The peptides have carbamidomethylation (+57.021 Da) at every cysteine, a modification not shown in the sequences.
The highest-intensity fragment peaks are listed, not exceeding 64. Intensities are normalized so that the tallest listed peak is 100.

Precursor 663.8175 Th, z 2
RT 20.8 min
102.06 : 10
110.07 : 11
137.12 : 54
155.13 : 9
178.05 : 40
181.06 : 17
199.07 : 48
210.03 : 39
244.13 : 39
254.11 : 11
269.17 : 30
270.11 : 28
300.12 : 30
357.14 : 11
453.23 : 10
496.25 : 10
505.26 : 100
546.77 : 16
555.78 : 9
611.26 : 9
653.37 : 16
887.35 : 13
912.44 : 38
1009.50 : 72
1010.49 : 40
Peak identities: 155.13 is y1 | 269.17 is y2 | 653.37 is y6 | 912.44 is y9 | 1009.50 is y10 | 505.26 is y10 2+ | 555.78 is y11 2+ | 137.12 is y1-H2O | 496.25 is y10-H2O 2+ | 546.77 is y11-H2O 2+ | 199.07 is b2-H2O | 300.12 is b3-H2O | 102.06 is a1 | 270.11 is internal PGD | 357.14 is internal PGDS
Assignment: ESTPGDSPSTVNK[Label:13C(6)15N(2)], confident
Error: +1.1 ppm
Matched intensity: 68%
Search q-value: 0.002
From protein: Ubiquitin-associated protein 2 (UBAP2, Q5T6F2)
Position in protein: 467-479
Precursor neutral mass: 1325.620 Da

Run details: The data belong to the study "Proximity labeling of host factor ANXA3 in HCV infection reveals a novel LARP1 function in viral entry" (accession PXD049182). Sample details: organism: Homo sapiens; hepatitis C virus; strain: Huh7.5; material: cell lysate streptavidin pull-down; extract: biotinylated proteins, streptavidin enrichment, in-gel trypsin digest. Proteolysis: trypsin. Instrument = Q Exactive; fragmentation = HCD.